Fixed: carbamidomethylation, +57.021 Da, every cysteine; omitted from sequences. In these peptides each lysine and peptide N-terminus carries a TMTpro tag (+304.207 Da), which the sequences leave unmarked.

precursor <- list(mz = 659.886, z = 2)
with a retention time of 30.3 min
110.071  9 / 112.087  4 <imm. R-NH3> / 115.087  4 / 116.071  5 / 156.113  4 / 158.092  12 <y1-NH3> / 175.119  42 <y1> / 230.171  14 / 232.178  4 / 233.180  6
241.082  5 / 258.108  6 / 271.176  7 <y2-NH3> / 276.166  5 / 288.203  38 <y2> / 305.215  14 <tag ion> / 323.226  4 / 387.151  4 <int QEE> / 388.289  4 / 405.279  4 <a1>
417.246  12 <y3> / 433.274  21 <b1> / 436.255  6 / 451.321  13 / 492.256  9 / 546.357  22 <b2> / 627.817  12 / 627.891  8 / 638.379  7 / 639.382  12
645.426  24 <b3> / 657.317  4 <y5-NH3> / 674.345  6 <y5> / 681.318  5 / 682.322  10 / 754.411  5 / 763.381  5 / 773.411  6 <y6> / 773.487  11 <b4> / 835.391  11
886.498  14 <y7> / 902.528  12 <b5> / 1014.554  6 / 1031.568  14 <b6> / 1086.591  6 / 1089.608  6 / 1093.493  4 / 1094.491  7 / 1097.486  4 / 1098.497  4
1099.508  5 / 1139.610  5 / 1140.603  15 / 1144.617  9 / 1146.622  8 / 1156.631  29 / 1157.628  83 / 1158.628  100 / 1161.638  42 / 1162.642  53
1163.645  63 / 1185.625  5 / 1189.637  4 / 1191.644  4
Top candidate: QLVQEELR (0.99)
Formula: C51[13C]7H100N14[15N]2O18
Theoretical neutral mass: 1317.7577 Da
Explained intensity: 30%
Bonds covered: 7 of 7
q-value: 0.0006
Species: Homo sapiens
Stretches of unproven order: none

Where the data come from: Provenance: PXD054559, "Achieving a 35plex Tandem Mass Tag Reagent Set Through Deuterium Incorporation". The analysed material came from Homo sapiens. Proteins were proteolysed with trypsin. The data were collected using HCD fragmentation.